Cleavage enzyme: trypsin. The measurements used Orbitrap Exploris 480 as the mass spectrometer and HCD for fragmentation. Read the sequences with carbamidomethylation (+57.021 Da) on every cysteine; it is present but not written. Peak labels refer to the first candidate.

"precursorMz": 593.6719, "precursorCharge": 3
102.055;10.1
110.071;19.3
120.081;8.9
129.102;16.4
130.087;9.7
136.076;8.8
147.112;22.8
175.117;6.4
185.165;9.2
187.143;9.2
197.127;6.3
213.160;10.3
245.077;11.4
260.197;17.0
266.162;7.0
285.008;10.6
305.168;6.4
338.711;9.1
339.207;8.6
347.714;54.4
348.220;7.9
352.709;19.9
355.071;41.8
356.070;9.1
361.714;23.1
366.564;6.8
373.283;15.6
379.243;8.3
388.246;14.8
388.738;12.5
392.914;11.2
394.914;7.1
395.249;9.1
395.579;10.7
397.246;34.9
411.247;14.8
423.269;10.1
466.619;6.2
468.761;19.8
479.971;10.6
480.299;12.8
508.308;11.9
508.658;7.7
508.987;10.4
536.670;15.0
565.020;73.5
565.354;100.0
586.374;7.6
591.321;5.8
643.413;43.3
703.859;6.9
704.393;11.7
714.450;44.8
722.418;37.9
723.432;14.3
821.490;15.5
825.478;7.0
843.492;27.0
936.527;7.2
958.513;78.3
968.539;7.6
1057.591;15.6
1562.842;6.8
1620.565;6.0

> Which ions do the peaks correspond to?
ion	m/z
y9	958.51
y7	714.45
y6	643.41
b6	722.42
y8	843.49
b6²⁺	361.71
y1	147.11
b6-H2O²⁺	352.71
b8²⁺	468.76
imm H	110.07
y2	260.20
y1-H2O	129.10
y3	373.28
y10	1057.59
b7	821.49
b7²⁺	411.25
internal-DE	245.08
internal-LV	213.16
imm E	102.06
y1-NH3	130.09
internal-LV-CO	185.17
y3²⁺	187.14
b3	379.24
b8	936.53
b2	266.16
y8-H2O	825.48
b13²⁺	703.86
b5²⁺	305.17
b5-H2O	591.32

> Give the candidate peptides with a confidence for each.
HKLETLVDEAGNVLIK
Estimated confidence: 0.99
Next best: none found

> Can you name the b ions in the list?
b2, b3, b5, b6, b7, b8 and b13.

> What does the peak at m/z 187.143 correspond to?
m/z 187.143 is identified as y3²⁺, representing the last 3 residues (LIK), charge 2+.

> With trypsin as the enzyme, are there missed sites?
The number of missed sites is 1: after K2.

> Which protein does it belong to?
Cytosol non-specific dipeptidase (pepD_1, A0A6N2TBZ6, Bacteroides intestinalis), residues 42 to 57; it is shared, with other genes numbering 7.